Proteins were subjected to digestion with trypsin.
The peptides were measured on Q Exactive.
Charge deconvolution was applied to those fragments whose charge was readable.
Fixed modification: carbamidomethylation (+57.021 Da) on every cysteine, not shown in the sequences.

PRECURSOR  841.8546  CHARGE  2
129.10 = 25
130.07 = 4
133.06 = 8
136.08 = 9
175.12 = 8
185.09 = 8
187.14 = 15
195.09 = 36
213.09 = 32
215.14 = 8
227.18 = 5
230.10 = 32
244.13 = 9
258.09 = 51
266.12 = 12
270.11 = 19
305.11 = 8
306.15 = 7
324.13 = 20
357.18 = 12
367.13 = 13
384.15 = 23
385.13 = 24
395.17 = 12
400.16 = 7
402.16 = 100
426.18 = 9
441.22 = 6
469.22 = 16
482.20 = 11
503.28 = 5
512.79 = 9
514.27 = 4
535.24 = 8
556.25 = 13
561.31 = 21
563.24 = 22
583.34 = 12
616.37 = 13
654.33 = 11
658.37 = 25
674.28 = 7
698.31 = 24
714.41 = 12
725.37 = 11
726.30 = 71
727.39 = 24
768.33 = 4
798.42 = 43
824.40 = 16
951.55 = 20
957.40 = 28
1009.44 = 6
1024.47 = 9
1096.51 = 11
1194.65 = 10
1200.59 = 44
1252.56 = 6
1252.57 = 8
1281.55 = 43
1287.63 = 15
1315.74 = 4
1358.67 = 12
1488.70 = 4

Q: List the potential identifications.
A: PCPAHYPWTGNPDGN
Probability: 0.99

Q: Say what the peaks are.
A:
m/z 133.06: y1
m/z 136.08: imm. Y
m/z 230.10: a2
m/z 258.09: b2
m/z 270.11: internal PDG
m/z 305.11: y3
m/z 306.15: internal PAH
m/z 384.15: y4-H2O
m/z 385.13: y4-NH3
m/z 402.16: y4
m/z 426.18: b4
m/z 469.22: internal PAHY
m/z 535.24: a5
m/z 556.25: internal PWTGN
m/z 563.24: b5
m/z 674.28: y7
m/z 698.31: a6
m/z 726.30: b6
m/z 957.40: y9
m/z 1009.44: b8
m/z 1281.55: b11

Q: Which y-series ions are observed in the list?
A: y1, y3, y4, y7 and y9.

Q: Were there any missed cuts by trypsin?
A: Zero.

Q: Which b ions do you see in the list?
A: b2, b4, b5, b6, b8 and b11.

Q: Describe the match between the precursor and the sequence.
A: Calc. m/z 841.8544, error +0.2 ppm.